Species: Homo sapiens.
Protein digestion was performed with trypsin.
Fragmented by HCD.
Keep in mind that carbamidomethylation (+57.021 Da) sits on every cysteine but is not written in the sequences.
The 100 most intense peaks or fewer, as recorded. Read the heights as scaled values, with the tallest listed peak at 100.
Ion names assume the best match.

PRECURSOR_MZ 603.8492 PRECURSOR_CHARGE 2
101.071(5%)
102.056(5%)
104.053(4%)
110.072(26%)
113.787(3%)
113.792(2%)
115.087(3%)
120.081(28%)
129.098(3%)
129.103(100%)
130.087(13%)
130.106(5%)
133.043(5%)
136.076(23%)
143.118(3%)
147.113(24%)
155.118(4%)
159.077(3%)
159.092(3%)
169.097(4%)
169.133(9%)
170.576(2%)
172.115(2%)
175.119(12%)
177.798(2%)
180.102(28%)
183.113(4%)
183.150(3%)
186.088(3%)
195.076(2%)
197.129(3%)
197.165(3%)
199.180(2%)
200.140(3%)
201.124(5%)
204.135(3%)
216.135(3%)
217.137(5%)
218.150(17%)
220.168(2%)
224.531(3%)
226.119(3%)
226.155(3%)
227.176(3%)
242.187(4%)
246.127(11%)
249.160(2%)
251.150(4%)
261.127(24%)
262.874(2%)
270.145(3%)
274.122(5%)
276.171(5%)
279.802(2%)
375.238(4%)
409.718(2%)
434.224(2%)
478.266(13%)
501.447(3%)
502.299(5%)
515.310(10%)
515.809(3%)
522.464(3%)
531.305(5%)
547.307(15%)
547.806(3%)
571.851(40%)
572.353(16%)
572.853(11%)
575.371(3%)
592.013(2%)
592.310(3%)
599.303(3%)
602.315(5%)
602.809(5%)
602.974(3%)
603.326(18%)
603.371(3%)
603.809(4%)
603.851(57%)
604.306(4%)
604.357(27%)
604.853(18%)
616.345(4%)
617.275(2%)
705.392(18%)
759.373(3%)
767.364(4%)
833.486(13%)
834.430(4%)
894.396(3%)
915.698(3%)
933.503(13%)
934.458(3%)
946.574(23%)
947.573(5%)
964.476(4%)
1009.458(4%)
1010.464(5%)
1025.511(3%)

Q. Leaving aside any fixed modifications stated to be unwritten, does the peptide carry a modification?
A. Yes, it bears oxidation on M2.

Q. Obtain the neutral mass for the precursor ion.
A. The calculation (m/z − 1.00728) × 2 returns 1205.684 Da.

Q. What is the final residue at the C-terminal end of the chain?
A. K = lysine.

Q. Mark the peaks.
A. 147.113 is y1+ | 218.150 is y2+ | 478.266 is y4+ | 592.310 is y5+ | 705.392 is y6+ | 833.486 is y7+ | 946.574 is y8+ | 547.307 is y9++ | 261.127 is b2+ | 129.103 is y1-H2O+ | 130.087 is y1-NH3+ | 200.140 is y2-H2O+ | 201.124 is y2-NH3+ | 515.310 is y9-CH4SO++ | 197.129 is b2-CH4SO+ | 571.851 is parent-CH4SO++ | 603.851 is parent++ | 104.053 is imm. M | 136.076 is imm. Y | 130.106 is y1-H2O+ isotope | 515.809 is y9-CH4SO++ isotope | 547.806 is y9++ isotope | 572.353 is parent-CH4SO++ isotope | 572.853 is parent-CH4SO++ 2nd isotope | 604.357 is parent++ isotope | 604.853 is parent++ 2nd isotope | 947.573 is y8+ isotope

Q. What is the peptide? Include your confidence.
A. {"IM(+15.99)LKLNPYAK": "99%"}